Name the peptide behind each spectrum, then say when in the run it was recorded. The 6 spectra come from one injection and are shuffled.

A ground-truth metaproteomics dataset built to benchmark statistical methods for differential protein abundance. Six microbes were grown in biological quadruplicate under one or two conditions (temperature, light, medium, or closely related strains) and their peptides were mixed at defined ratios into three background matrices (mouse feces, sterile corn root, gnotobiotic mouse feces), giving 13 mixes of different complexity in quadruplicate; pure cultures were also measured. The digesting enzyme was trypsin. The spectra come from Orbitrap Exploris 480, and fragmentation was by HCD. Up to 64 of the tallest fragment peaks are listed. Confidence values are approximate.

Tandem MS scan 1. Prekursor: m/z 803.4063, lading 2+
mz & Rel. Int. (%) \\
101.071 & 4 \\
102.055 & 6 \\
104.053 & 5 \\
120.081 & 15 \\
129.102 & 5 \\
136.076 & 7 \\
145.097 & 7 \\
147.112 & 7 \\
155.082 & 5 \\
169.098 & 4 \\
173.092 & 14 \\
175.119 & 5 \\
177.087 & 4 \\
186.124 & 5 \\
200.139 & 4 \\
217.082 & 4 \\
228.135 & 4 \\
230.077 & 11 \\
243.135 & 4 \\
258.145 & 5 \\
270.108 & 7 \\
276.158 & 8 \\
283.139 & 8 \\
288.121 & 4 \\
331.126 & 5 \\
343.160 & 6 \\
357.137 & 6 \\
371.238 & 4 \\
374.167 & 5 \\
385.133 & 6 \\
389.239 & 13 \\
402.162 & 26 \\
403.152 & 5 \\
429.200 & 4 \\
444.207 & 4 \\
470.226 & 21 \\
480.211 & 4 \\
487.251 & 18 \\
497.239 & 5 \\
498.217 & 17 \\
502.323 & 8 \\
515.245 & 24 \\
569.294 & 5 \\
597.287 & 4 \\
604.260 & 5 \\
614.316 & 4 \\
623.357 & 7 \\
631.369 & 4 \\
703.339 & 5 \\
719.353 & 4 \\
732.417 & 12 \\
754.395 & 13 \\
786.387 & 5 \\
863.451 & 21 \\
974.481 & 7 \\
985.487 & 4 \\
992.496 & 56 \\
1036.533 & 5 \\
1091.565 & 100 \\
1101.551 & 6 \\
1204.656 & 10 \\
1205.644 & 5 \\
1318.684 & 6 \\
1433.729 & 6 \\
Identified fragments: 147.112 -> y1 | 276.158 -> y2 | 389.239 -> y3 | 502.323 -> y4 | 631.369 -> y5 | 732.417 -> y6 | 863.451 -> y7 | 992.496 -> y8 | 1091.565 -> y9 | 1204.656 -> y10 | 1318.684 -> y11 | 1433.729 -> y12 | 173.092 -> b2 | 288.121 -> b3 | 402.162 -> b4 | 515.245 -> b5 | 614.316 -> b6 | 129.102 -> y1-H2O | 258.145 -> y2-H2O | 974.481 -> y8-H2O | 155.082 -> b2-H2O | 270.108 -> b3-H2O | 385.133 -> b4-NH3 | 497.239 -> b5-H2O | 498.217 -> b5-NH3 | 597.287 -> b6-NH3 | 145.097 -> a2 | 374.167 -> a4 | 487.251 -> a5 | 200.139 -> internal-NI-CO | 217.082 -> internal-TD | 228.135 -> internal-NI | 230.077 -> internal-DN | 243.135 -> internal-EI | 331.126 -> internal-TDN | 343.160 -> internal-DNI | 444.207 -> internal-TDNI | 102.055 -> imm. E | 104.053 -> imm. M
Candidates, best first:
1. ATDNIVEMTEIIEK [near certain]
RT (min): 105.4

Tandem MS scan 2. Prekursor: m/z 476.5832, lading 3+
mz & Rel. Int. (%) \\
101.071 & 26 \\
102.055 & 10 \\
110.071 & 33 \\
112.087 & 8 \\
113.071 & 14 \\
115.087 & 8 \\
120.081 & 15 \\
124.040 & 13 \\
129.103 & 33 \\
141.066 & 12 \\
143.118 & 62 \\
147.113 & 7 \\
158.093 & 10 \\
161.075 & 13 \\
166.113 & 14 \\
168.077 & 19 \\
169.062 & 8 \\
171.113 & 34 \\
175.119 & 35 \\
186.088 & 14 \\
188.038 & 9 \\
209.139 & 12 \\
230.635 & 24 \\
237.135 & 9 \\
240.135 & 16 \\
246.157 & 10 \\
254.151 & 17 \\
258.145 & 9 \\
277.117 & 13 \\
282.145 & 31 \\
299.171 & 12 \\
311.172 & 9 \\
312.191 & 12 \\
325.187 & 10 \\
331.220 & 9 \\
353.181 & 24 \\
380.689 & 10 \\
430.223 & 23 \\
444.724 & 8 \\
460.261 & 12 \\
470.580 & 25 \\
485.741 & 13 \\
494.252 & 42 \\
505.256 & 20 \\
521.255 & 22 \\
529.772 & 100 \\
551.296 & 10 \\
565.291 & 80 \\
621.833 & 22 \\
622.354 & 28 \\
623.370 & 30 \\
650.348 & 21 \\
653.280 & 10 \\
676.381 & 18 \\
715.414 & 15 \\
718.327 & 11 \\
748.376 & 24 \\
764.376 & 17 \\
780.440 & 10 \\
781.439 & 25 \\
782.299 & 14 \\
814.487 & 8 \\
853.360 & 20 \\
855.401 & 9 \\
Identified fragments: 175.119 -> y1 | 331.220 -> y2 | 166.113 -> y2++ | 460.261 -> y3 | 230.635 -> y3++ | 380.689 -> y6++ | 430.223 -> y7++ | 494.252 -> y8++ | 529.772 -> y9++ | 565.291 -> y10++ | 621.833 -> y11++ | 650.348 -> y12++ | 186.088 -> b2 | 299.171 -> b3 | 485.741 -> y8-NH3++ | 521.255 -> y9-NH3++ | 168.077 -> b2-H2O | 169.062 -> b2-NH3 | 282.145 -> b3-NH3 | 353.181 -> b4-NH3 | 551.296 -> b6-H2O | 101.071 -> a1 | 158.093 -> a2 | 470.580 -> prec-H2O+++ | 143.118 -> internal-GL-CO | 171.113 -> internal-GL | 102.055 -> imm. E | 112.087 -> imm. R-NH3
Candidates, best first:
1. QGLAAQVNADERR [near certain]
RT (min): 41.7

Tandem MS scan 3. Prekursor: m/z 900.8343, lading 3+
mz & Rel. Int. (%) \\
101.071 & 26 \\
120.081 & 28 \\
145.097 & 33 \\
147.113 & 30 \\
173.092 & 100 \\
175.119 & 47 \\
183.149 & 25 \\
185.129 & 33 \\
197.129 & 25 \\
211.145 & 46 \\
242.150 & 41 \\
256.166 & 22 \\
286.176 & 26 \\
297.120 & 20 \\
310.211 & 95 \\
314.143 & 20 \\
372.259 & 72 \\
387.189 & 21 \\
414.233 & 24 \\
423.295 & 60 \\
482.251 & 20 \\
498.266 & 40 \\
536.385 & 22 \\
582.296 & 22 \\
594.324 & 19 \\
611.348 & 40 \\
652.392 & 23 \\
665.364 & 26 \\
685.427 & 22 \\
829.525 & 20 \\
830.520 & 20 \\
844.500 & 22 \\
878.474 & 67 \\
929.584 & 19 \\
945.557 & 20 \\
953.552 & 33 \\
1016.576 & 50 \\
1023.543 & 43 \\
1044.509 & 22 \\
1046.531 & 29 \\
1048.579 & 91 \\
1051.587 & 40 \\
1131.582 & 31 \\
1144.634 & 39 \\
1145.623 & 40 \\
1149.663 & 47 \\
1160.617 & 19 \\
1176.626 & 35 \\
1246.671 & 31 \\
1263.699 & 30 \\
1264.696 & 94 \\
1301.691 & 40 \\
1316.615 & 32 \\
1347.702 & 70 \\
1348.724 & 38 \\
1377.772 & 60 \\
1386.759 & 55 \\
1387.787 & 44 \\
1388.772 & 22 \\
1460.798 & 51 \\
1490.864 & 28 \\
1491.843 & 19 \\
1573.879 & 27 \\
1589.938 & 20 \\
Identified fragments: 147.113 -> y1 | 372.259 -> y3 | 685.427 -> y6 | 1016.576 -> y9 | 1145.623 -> y10 | 1246.671 -> y11 | 1347.702 -> y12 | 1460.798 -> y13 | 1573.879 -> y14 | 1051.587 -> y20++ | 1264.696 -> y24++ | 173.092 -> b2 | 286.176 -> b3 | 414.233 -> b4 | 665.364 -> y12-H2O++ | 582.296 -> b6-NH3 | 145.097 -> a2 | 314.143 -> internal-QNA | 101.071 -> imm. Q
Candidates, best first:
1. TALQNAASVASLLITTEAM(ox)IAELPKK [near certain]
RT (min): 126.8

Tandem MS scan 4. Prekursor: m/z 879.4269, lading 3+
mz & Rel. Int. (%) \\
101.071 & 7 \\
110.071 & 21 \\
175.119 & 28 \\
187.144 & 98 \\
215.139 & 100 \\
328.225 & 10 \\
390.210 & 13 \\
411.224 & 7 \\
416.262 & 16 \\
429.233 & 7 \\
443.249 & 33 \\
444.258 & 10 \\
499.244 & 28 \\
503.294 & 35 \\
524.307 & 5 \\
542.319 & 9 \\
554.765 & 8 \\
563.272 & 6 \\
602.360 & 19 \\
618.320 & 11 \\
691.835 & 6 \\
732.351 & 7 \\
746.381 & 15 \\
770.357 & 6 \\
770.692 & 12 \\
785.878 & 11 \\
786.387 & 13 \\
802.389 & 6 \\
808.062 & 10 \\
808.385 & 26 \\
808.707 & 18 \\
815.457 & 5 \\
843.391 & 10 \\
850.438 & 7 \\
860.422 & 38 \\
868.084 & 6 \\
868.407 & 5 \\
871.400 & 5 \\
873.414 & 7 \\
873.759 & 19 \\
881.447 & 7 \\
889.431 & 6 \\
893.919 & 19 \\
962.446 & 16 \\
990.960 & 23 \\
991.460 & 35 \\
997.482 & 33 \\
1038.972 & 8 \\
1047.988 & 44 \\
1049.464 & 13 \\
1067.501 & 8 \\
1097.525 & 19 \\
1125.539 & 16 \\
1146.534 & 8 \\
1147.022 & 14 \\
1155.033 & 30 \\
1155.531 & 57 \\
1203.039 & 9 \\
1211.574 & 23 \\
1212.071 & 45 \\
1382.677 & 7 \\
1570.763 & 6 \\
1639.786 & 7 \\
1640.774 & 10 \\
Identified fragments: 175.119 -> y1 | 390.210 -> y3 | 503.294 -> y4 | 618.320 -> y5 | 746.381 -> y6 | 860.422 -> y7 | 997.482 -> y8 | 499.244 -> y8++ | 1125.539 -> y9 | 563.272 -> y9++ | 1382.677 -> y12 | 691.835 -> y12++ | 1570.763 -> y14 | 785.878 -> y14++ | 843.391 -> y15++ | 893.919 -> y16++ | 962.446 -> y17++ | 990.960 -> y18++ | 1047.988 -> y19++ | 1097.525 -> y20++ | 1155.033 -> y21++ | 770.357 -> y21+++ | 1211.574 -> y22++ | 215.139 -> b2 | 328.225 -> b3 | 443.249 -> b4 | 542.319 -> b5 | 850.438 -> b8 | 1639.786 -> b16 | 1067.501 -> b20++ | 554.765 -> y9-NH3++ | 1038.972 -> y19-H2O++ | 1146.534 -> y21-NH3++ | 1203.039 -> y22-NH3++ | 524.307 -> b5-H2O | 187.144 -> a2 | 873.414 -> prec-H2O+++ | 873.759 -> prec-NH3+++ | 101.071 -> imm. Q | 110.071 -> imm. H | 770.692 -> y21+++ isotope | 991.460 -> y18++ isotope | 1155.531 -> y21++ isotope | 1212.071 -> y22++ isotope
Candidates, best first:
1. TLIDVNGHTDSTGSLQHNQDLSQR [near certain]
RT (min): 61.4

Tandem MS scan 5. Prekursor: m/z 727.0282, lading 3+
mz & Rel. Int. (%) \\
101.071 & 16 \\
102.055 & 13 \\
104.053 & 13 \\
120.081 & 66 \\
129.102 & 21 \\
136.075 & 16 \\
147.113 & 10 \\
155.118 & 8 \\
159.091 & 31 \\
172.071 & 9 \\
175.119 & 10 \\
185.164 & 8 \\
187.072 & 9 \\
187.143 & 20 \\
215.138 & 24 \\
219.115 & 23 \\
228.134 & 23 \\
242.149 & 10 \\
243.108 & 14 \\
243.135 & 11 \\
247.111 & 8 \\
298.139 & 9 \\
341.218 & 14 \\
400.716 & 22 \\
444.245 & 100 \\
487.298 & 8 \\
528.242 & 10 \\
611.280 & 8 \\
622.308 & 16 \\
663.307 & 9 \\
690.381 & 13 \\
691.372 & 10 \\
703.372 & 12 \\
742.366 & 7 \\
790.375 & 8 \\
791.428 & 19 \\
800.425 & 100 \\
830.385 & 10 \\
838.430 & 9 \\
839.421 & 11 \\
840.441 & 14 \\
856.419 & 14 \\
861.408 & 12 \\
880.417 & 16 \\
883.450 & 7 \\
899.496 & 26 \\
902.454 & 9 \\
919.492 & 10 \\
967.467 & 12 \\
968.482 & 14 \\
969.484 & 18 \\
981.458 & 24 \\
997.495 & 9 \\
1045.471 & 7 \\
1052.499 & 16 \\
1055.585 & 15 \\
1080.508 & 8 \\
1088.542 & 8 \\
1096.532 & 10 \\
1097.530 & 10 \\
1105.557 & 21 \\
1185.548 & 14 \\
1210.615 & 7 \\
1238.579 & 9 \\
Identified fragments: 147.113 -> y1 | 444.245 -> y4 | 690.381 -> y6 | 791.428 -> y7 | 919.492 -> y8 | 1105.557 -> y10 | 172.071 -> b2 | 243.108 -> b3 | 528.242 -> b6 | 742.366 -> b8 | 856.419 -> b9 | 129.102 -> y1-H2O | 902.454 -> y8-NH3 | 611.280 -> b7-H2O | 298.139 -> internal-PAE | 101.071 -> imm. Q | 102.055 -> imm. E | 120.081 -> imm. F
Candidates, best first:
1. NGAEGVTLNFAGEQTFVPAEK [near certain]
RT (min): 105.0

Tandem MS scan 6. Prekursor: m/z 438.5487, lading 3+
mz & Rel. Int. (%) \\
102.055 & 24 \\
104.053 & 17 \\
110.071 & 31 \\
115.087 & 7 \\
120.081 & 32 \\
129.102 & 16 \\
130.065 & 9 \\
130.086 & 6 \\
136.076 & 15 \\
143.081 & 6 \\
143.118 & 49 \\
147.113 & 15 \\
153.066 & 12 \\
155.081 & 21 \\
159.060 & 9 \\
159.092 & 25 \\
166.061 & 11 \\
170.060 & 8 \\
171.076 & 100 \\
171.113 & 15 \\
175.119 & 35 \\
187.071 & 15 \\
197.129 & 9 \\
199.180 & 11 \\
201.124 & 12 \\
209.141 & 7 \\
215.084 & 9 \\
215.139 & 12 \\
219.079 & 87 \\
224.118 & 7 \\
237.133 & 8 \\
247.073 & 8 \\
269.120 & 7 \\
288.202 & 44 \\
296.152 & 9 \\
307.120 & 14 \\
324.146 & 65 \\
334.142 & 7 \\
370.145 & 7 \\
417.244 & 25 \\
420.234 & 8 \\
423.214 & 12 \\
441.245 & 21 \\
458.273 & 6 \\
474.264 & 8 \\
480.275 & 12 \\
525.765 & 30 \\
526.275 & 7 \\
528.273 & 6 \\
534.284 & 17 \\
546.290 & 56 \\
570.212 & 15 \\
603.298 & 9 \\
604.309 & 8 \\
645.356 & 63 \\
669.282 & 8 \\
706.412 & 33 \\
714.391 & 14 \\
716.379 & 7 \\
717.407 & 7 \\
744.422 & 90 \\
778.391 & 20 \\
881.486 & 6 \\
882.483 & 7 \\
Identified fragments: 175.119 -> y1 | 288.202 -> y2 | 417.244 -> y3 | 546.290 -> y4 | 645.356 -> y5 | 744.422 -> y6 | 881.486 -> y7 | 441.245 -> y7++ | 534.284 -> y8++ | 247.073 -> b2 | 570.212 -> b4 | 669.282 -> b5 | 528.273 -> y4-H2O | 525.765 -> y8-NH3++ | 219.079 -> a2 | 209.141 -> internal-HV-CO | 237.133 -> internal-HV | 296.152 -> internal-WH-CO | 324.146 -> internal-WH | 423.214 -> internal-WHV | 102.055 -> imm. E | 104.053 -> imm. M | 110.071 -> imm. H | 159.092 -> imm. W
Candidates, best first:
1. DMWHVVEELR [near certain]
RT (min): 101.4